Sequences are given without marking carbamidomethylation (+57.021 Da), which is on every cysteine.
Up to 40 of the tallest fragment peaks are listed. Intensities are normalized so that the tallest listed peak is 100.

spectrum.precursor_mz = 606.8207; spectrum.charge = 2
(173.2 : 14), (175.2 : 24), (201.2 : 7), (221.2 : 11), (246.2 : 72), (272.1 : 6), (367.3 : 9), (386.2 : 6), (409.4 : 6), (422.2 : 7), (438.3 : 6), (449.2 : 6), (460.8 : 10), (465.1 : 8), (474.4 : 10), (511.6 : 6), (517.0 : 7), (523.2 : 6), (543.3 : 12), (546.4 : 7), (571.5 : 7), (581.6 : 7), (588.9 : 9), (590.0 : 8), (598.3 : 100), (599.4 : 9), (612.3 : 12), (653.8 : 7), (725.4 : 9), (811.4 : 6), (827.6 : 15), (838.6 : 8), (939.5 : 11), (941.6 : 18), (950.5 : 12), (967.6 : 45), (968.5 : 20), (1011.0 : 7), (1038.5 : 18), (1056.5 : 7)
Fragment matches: y1 +R (175.2), y2 +A (246.2), y7 (827.6), y8 +N (941.6), y9 +D (1056.5), b2 +RD (272.1), b3 +N (386.2), b5 +PE (612.3), b6 +L (725.4), b7 +I (838.6), b8 +E (967.6), b9 +A (1038.5), b8-17 (950.5), a8 (939.5), precursor-18^2+ (598.3), b8 iso1 (968.5)
Possible sequences:
1) RDNPELIEAR, 0.99
Mods: none | Precursor error: +0.8 ppm | Explained intensity: 67% | Species: Methylorubrum extorquens | Measured neutral mass: 1211.627 Da | Residues whose order the peaks leave open: P4-E5

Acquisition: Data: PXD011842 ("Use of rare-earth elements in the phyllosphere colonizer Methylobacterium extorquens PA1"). Source organism: Methylorubrum extorquens PA1. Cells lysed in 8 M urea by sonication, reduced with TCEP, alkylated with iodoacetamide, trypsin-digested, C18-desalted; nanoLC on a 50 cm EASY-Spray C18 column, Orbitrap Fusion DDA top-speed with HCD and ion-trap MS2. The sample: strain: PA1; material: bacterial cells. Enzymatic digestion was performed using trypsin. Run on Orbitrap Fusion, fragmented with HCD. The fragment scans are low resolution (about ±0.5 m/z).